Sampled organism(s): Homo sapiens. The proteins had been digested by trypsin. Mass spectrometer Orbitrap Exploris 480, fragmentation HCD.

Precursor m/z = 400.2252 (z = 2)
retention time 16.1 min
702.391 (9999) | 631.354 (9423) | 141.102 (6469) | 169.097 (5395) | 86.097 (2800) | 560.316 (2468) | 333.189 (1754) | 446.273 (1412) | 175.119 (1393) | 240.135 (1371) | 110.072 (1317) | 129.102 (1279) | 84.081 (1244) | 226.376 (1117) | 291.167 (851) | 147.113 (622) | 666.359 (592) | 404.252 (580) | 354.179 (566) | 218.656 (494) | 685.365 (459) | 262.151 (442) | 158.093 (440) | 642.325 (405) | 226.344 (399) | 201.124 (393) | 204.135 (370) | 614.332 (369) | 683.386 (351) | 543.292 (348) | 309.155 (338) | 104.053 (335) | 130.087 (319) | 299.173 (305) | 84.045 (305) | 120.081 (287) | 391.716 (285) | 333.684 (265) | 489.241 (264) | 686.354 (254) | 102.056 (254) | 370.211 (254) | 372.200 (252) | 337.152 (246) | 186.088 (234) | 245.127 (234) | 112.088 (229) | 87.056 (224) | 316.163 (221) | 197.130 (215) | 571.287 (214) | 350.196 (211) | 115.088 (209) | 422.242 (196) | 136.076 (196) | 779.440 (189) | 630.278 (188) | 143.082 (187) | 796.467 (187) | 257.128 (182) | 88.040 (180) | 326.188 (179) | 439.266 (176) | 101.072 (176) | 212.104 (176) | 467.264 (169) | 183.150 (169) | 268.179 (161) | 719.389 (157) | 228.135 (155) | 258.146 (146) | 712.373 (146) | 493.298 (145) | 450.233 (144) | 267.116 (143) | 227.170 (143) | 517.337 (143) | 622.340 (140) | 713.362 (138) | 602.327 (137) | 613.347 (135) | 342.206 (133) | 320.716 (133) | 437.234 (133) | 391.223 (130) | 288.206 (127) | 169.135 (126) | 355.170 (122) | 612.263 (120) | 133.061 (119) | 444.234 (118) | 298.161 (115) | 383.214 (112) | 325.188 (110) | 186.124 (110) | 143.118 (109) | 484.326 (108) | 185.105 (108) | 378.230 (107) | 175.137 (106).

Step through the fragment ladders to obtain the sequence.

The precursor ion (m/z 400.2252, charge 2+) has a neutral mass of 798.436 Da.

y-ion ladder, read starting at the C-terminus, from H2O plus a proton (19.018):
y1 175.119: +156.101 = R
y2 262.151: +87.032 = S
y3 333.189: +71.038 = A
y4 446.273: +113.084 = L/I
y5 560.316: +114.043 = N
y6 631.354: +71.038 = A
y7 702.391: +71.037 = A
Taking the last y ion from MH+ leaves 97.05 = P

Beginning at a proton (1.007), read the b ions from the N-terminus:
b2 169.097: +168.090 = maybe A + P; order not shown
b3 240.135: +71.038 = A
b4 354.179: +114.044 = N
b5 467.264: +113.085 = L/I
From the end of the b ladder to the whole peptide (MH+, less water): 314.17 = maybe K + W; order not shown

Peptide match PAANLASR; calc. mass 798.435 Da. Telling L from I takes more than these masses.

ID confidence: 0.99
Labelled peaks: [(175.119, "y1"), (262.151, "y2"), (333.189, "y3"), (446.273, "y4"), (560.316, "y5"), (631.354, "y6"), (702.391, "y7"), (169.097, "b2"), (240.135, "b3"), (354.179, "b4"), (467.264, "b5"), (158.093, "y1-NH3"), (245.127, "y2-NH3"), (316.163, "y3-NH3"), (543.292, "y5-NH3"), (613.347, "y6-H2O"), (614.332, "y6-NH3"), (685.365, "y7-NH3"), (337.152, "b4-NH3"), (450.233, "b5-NH3"), (141.102, "a2"), (439.266, "a5"), (391.223, "prec-H2O^2+"), (391.716, "prec-NH3^2+"), (115.088, "int. AA-CO"), (143.082, "int. AA"), (186.088, "int. AN"), (228.135, "int. NL"), (299.173, "int. ANL"), (370.211, "int. AANL"), (86.097, "imm L/I"), (87.056, "imm N"), (112.088, "imm R-NH3")]